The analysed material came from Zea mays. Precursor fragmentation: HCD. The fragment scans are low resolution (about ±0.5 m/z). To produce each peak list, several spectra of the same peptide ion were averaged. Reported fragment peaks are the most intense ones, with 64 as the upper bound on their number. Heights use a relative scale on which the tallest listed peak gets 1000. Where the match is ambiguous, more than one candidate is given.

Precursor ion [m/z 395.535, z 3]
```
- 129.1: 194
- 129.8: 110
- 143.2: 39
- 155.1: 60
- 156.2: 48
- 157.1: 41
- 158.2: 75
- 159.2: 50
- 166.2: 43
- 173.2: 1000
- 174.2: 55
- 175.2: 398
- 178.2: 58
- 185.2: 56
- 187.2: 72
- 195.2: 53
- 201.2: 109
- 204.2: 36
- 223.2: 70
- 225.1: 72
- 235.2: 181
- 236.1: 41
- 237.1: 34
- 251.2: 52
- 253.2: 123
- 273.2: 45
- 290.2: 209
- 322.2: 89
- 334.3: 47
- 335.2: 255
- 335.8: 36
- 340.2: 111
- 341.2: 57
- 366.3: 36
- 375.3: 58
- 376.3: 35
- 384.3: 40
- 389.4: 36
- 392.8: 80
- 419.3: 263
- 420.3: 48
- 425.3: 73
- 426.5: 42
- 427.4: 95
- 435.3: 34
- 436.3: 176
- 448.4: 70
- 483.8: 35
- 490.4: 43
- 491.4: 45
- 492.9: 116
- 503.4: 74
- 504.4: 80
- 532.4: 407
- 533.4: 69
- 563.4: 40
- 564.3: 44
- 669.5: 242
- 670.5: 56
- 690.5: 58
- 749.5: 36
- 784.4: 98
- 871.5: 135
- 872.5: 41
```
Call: TVLSDHIEDR (0.99)
PTMs: none
Formula: C49H81N15O19
Intensity explained: 58%
Labelled peaks:
ion	m/z
a2	173.2
y1	175.2
b2	201.2
y2-NH3	273.2
y2	290.2
y5++	335.2
y6++	392.8
y3	419.3
y3 M+1	420.3
y7-H2O++	427.4
y7++	436.3
b8++	448.4
y8++	492.9
y4	532.4
y5	669.5
y5 M+1	670.5
y6	784.4
y7	871.5
y7 M+1	872.5